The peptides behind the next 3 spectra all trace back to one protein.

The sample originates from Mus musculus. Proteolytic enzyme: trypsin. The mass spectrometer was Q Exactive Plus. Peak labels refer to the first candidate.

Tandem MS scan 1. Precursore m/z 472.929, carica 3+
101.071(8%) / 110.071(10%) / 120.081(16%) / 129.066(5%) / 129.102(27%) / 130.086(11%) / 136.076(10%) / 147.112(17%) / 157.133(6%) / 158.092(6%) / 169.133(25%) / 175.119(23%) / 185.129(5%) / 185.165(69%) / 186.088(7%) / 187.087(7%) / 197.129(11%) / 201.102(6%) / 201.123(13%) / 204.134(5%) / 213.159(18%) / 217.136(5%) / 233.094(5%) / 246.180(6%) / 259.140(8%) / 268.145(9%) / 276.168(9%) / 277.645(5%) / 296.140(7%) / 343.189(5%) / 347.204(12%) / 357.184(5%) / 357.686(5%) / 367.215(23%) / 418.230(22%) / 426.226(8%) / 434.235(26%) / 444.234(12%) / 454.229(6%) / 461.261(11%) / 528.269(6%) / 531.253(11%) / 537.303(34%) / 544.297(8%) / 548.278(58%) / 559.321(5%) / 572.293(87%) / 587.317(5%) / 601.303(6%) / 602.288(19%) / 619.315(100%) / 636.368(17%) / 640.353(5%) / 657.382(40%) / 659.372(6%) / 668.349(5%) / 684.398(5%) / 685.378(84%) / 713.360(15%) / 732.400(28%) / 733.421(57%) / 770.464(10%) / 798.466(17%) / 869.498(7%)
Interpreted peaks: 175.12 [y1 +R], 276.17 [y2 +T], 347.20 [y3 +A], 434.24 [y4 +S], 548.28 [y5 +N], 619.32 [y6 +A], 732.40 [y7 +L], 343.19 [b2 +RW], 444.23 [b3 +T], 572.29 [b4 +Q], 685.38 [b5 +L], 798.47 [b6 +L], 869.50 [b7 +A], 158.09 [y1-17], 259.14 [y2-17], 531.25 [y5-17], 601.30 [y6-18], 602.29 [y6-17], 426.23 [b3-18], 277.65 [b4-18^2], 668.35 [b5-17], 544.30 [a4], 657.38 [a5], 770.46 [a6], 157.13 [internal LA-28], 185.13 [internal LA], 186.09 [internal AN], 101.07 [imm Q]
First choice: RWTQLLANSATR
How sure: 0.99

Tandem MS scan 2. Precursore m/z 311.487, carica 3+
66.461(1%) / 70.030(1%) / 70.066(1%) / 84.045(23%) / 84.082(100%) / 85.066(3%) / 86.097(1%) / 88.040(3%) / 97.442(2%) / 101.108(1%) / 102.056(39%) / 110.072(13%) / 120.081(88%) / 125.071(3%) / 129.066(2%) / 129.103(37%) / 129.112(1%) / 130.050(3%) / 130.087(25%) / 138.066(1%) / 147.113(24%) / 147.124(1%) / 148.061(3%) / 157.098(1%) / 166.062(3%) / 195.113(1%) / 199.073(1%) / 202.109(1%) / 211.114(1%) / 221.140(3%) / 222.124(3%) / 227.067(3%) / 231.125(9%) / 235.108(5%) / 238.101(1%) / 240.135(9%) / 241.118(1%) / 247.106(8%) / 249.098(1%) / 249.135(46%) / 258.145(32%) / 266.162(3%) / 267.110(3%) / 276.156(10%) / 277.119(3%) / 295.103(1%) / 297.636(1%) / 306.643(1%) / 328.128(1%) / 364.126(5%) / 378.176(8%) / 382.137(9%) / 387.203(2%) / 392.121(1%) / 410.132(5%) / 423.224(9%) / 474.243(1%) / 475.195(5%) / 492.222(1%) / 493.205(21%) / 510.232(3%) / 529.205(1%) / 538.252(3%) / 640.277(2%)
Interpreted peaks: 147.11 [y1 +K], 276.16 [y2 +E], 423.22 [y3 +F], 538.25 [y4 +D], 266.16 [b2 +KH], 510.23 [b4 +ED], 129.10 [y1-18], 130.09 [y1-17], 258.15 [y2-18], 249.14 [b2-17], 125.07 [b2-17^2], 378.18 [b3-17], 492.22 [b4-18], 493.21 [b4-17], 247.11 [b4-17^2], 640.28 [b5-17], 101.11 [a1], 249.10 [internal HE-18], 267.11 [internal HE], 277.12 [internal FE], 364.13 [internal HED-18], 382.14 [internal HED], 529.21 [internal HEDF], 84.05 [imm E-18], 84.08 [imm K-17], 88.04 [imm D], 102.06 [imm E], 110.07 [imm H], 120.08 [imm F]
First choice: KHEDFEK
How sure: 0.99

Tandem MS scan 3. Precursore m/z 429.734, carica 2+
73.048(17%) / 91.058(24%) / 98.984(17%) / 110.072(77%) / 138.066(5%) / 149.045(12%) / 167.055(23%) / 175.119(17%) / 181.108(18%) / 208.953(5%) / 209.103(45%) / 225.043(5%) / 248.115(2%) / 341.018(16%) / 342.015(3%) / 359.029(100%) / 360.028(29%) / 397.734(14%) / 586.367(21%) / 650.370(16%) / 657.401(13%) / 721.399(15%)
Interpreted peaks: 175.12 [y1 +R], 650.37 [y5], 721.40 [y6 +A], 209.10 [b2 +HA], 586.37 [y5-64], 657.40 [y6-64], 181.11 [a2], 397.73 [p-64^2], 110.07 [imm H]
First choice: HASLM(+15.99)KR
How sure: 0.95

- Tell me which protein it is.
  Spectrin alpha chain, non-erythrocytic 1 (Sptan1, P16546).